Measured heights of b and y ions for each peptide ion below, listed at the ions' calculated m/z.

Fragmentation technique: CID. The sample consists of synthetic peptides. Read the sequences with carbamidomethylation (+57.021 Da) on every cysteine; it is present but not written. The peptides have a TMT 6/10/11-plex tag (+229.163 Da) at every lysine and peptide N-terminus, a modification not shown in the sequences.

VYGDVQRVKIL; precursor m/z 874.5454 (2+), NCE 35
329.239(1200) b1
429.310(100) y5^2+
492.302(800) b2
493.340(100) y6^2+
524.293(300) b7^2+
542.874(3899) y7^2+
549.323(600) b3
573.827(300) b8^2+
600.387(300) y8^2+
602.444(1500) y3
628.898(300) y9^2+
664.350(7300) b4
701.512(1300) y4
710.430(900) y10^2+
752.456(10000) b9^2+
763.419(500) b5
808.998(7900) b10^2+
857.613(4900) y5
891.477(400) b6
985.672(700) y6
1047.578(1100) b7
1084.740(7002) y7
1146.647(800) b8
1199.767(500) y8
1256.789(1500) y9
1419.852(3201) y10

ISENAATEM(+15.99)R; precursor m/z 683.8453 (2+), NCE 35
322.154(1666) y2
343.254(1666) b1
559.329(1666) b3
744.409(3333) b5
815.446(1666) b6
1024.436(1666) y9
1045.536(10000) b8

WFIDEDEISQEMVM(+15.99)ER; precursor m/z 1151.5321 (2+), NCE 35
416.250(1765) b1
563.318(2354) b2
676.402(2354) b3
681.306(588) y5
791.429(10000) b4
920.472(2354) b5
938.407(1177) y7
1025.439(2354) y8
1035.499(8237) b6
1164.541(2942) b7
1267.566(3530) y10
1277.625(2942) b8
1364.657(1177) b9
1382.593(1177) y11
1492.716(588) b10
1511.635(4119) y12
1621.758(1765) b11
1626.662(1177) y13
1739.746(588) y14
1851.867(1177) b13
1886.815(588) y15

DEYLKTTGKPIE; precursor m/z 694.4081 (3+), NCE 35
345.197(5143) b1
358.197(2000) y3
474.240(4571) b2
487.790(286) y7^2+
554.326(9714) b5^2+
604.850(2856) b6^2+
637.303(3999) b3
655.374(3142) b7^2+
666.419(5143) y8^2+
683.885(1428) b8^2+
715.455(1428) y4
722.961(2571) y9^2+
750.387(2571) b4
772.477(5143) y5
804.492(10000) y10^2+
862.513(4571) b9^2+
869.014(6855) y11^2+
873.524(3999) y6
967.582(286) b11^2+
974.572(4571) y7
1107.645(571) b5

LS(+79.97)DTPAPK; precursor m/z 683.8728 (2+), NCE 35
343.254(1100) b1
376.276(5801) y1
429.250(400) y6^2+
473.328(10000) y2
510.253(600) b2
512.749(300) y7^2+
544.366(900) y3
625.280(6201) b3
641.418(7700) y4
726.327(1899) b4
742.466(9102) y5
823.380(200) b5
857.493(1899) y6
894.417(1801) b6
991.470(500) b7
1024.491(500) y7

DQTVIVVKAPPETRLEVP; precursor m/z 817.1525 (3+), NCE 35
345.197(857) b1
457.266(143) y4
473.256(286) b2
519.285(143) y9^2+
574.303(571) b3
671.429(7713) b8^2+
673.372(1571) b4
706.948(10000) b9^2+
714.414(2571) y6
733.432(1428) y11^2+
755.474(571) b10^2+
782.967(1143) y12^2+
786.456(1714) b5
832.501(571) y13^2+
843.457(143) y7
868.522(3856) b12^2+
885.524(1428) b6
889.043(857) y14^2+
919.045(143) b13^2+
938.577(286) y15^2+
940.510(1000) y8
984.593(857) b7
989.101(714) y16^2+
1037.563(5568) y9
1053.638(1143) b15^2+
1108.600(1857) y10
1118.159(714) b16^2+
1167.693(714) b17^2+
1412.888(428) b9
1465.858(286) y11
1564.926(143) y12

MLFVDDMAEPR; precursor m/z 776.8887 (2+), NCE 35
272.172(5557) y2
361.211(1666) b1
401.214(2500) y3
472.251(555) y4
474.295(2500) b2
603.292(10000) y5
621.363(2500) b3
718.319(7222) y6
720.432(2222) b4
833.346(1111) y7
835.459(6665) b5
932.414(1389) y8
950.485(9165) b6
1079.483(2500) y9
1081.526(1111) b7
1152.563(1389) b8
1192.567(2222) y10
1281.606(9165) b9
1378.658(555) b10